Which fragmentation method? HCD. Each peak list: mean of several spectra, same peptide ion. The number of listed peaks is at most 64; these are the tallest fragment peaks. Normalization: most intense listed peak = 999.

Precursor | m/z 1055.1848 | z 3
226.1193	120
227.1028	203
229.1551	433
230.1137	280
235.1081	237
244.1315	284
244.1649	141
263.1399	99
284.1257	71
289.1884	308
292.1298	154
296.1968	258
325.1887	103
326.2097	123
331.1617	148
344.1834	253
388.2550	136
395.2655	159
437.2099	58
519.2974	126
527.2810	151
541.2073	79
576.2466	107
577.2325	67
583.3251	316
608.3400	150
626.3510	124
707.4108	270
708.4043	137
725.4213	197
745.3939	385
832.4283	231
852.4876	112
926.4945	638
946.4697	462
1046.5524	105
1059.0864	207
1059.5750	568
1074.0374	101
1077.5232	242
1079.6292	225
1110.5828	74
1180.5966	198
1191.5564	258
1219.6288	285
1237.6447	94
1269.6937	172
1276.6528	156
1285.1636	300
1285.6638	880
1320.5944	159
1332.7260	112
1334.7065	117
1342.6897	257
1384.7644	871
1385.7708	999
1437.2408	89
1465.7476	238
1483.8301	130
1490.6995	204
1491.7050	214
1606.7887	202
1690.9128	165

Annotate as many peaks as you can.
ion	m/z
y24(2+)	1285.6638
y9	946.4697
y7	745.3939
y3	289.1884
y11	1191.5564
y25(2+)	1342.6897
y10	1077.5232
b2	235.1081
y8	832.4283
y14+i	1491.7050
y14	1490.6995
y22(2+)	1180.5966
y12	1320.5944
y24-H2O(2+)	1276.6528
b3	292.1298
y4	388.2550
y5	519.2974
b6-H2O	576.2466
NPI internal	325.1887
b6-NH3	577.2325

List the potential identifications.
{"AYGSTNPIN(+0.98)VVRATIDGLENMNSPEMVAAK": "highly likely"}